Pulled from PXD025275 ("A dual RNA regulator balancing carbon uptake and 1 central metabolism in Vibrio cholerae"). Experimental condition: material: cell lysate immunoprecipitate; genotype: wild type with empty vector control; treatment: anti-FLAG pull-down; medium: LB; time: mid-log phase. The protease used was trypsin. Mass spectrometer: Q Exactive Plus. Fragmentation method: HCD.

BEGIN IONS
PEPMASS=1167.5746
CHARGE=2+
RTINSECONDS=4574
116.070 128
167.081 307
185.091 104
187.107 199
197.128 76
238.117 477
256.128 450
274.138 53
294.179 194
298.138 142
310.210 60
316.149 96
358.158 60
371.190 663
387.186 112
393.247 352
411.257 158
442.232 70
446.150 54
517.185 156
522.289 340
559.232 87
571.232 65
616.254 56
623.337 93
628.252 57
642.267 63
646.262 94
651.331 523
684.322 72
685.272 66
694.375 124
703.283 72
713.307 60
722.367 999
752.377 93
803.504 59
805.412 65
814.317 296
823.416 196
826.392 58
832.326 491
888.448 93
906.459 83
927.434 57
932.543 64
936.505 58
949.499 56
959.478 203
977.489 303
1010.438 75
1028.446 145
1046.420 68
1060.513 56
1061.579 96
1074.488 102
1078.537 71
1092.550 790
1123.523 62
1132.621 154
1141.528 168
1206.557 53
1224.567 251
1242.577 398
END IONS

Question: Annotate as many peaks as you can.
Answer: 116.07 [y1], 167.08 [internal PS-H2O], 185.09 [internal PS], 187.11 [y2], 197.13 [internal PV], 256.13 [y3-H2O], 274.14 [y3], 294.18 [internal PPV], 298.14 [b3-H2O], 310.21 [internal PVL], 316.15 [b3], 358.16 [internal VEE], 371.19 [y4], 387.19 [b4], 393.25 [internal PPVV], 411.26 [internal PVLT], 522.29 [internal PPVVE], 559.23 [b6], 628.25 [b7-H2O], 646.26 [b7], 651.33 [internal PPVVEE], 685.27 [b8-H2O], 703.28 [b8], 814.32 [b9-H2O], 832.33 [b9], 977.49 [y10-H2O], 1010.44 [b11-H2O], 1028.45 [b11], 1092.55 [y11], 1123.52 [b12-H2O], 1141.53 [b12], 1224.57 [b13-H2O], 1242.58 [b13]

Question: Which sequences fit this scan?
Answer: DTVAGDSGEPVLTPPVVEEAPSAP
Match confidence: 0.99

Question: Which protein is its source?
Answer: Envelope biogenesis factor ElyC (VC_1718, Q9KRC4), residues 259 to 282.

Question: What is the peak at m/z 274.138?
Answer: The peak at m/z 274.138 is the ion y3, which here means the last 3 residues (SAP), charge 1+.